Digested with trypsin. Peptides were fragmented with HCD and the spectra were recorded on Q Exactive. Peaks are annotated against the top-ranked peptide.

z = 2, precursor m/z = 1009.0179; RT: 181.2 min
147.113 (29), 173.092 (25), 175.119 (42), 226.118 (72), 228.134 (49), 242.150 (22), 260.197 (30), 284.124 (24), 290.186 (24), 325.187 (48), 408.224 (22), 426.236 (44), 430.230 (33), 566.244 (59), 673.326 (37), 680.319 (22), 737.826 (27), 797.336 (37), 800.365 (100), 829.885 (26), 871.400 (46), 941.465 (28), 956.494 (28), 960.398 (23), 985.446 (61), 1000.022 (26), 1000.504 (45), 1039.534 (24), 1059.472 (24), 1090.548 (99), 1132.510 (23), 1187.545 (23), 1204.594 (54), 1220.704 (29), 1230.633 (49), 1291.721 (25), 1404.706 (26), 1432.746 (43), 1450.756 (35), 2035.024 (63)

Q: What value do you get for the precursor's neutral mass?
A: Evaluating 2 × (m/z − 1.00728) gives 2016.021 Da.

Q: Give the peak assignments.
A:
147.113 → y(1)
260.197 → y(2)
1220.704 → y(11)
1291.721 → y(12)
797.336 → b(8)
960.398 → b(9)
1059.472 → b(10)
1187.545 → b(11)
737.826 → b(14)²⁺
829.885 → b(16)²⁺
1000.022 → parent-H2O²⁺
1000.504 → parent-NH3²⁺

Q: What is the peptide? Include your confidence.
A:
#1 DVGSETHAYVQSAELAVLK, probability 99%

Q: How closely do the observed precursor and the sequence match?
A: The error is +2.4 ppm relative to the theoretical m/z of 1009.0155.

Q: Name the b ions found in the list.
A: b8, b9, b10, b11, b14 and b16.

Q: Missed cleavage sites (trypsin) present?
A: None present.

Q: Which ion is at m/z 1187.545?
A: m/z 1187.545 represents b(11), namely the first 11 residues (DVGSETHAYVQ), charge 1+.